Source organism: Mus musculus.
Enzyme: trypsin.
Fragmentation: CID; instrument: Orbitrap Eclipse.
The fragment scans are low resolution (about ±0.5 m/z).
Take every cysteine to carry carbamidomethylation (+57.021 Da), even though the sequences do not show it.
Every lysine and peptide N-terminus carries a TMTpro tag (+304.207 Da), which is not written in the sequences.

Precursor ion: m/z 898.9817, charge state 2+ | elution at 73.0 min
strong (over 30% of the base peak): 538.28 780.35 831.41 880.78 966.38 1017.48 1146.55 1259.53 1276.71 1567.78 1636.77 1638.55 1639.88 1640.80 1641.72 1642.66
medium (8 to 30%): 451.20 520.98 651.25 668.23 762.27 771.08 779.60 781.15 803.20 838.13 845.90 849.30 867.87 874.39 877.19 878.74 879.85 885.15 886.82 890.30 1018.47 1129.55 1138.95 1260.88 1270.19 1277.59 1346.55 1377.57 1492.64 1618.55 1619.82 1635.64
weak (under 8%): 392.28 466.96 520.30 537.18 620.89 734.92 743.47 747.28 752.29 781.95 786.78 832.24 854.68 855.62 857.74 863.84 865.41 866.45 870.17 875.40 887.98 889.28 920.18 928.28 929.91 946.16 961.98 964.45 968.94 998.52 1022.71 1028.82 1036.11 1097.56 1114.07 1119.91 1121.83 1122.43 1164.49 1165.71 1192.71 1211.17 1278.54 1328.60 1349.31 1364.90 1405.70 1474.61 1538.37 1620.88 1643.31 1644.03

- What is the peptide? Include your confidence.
  SEFYADEISK, probability 99%

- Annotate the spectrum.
  392.28 [b1], 451.20 [y1], 520.30 [y2-H2O], 538.28 [y2], 651.25 [y3 or b3-NH3], 668.23 [b3], 780.35 [y4], 781.15 [y4 M+1], 831.41 [b4], 832.24 [b4 M+1], 874.39 [a5], 966.38 [y6], 1017.48 [b6], 1018.47 [b6 M+1], 1129.55 [y7], 1146.55 [b7], 1259.53 [b8], 1276.71 [y8], 1277.59 [y8 M+1], 1328.60 [b9-H2O], 1346.55 [b9], 1405.70 [y9]

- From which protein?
  Acyl-coenzyme A thioesterase 1 (Acot1, O55137), residues 329 to 338 (other genes whose proteins hold it: 1).